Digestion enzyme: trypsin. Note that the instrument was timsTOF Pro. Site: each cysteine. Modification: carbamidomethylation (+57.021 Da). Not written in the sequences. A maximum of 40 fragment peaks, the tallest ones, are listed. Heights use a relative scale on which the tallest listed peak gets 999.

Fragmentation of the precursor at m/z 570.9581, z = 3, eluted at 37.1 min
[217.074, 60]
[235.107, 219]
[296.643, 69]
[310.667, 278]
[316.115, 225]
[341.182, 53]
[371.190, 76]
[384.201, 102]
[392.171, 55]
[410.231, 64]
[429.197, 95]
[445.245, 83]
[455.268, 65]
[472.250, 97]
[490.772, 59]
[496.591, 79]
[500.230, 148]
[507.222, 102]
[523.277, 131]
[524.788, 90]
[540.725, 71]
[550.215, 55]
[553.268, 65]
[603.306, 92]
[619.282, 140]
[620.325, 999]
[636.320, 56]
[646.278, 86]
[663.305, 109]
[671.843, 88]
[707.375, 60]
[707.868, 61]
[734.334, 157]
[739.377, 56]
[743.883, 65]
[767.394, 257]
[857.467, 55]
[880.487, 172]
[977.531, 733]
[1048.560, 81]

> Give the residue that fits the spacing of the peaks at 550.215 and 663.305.
The residue mass of leucine or isoleucine (L/I) is 113.084, which matches the gap of 113.090.

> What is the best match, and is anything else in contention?
YAAEDLAPLFPNHPR
Confidence: secure, 99%
Other possibilities: none in contention

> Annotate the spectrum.
235.107 = b2+, 310.667 = y5++, 316.115 = int AED, 384.201 = y6++, 429.197 = int AEDL, 455.268 = int PLFP, 523.277 = y4+, 524.788 = y9++, 550.215 = b5+, 603.306 = y5-NH3+, 620.325 = y5+, 663.305 = b6+, 734.334 = b7+, 767.394 = y6+, 880.487 = y7+, 977.531 = y8+, 1048.560 = y9+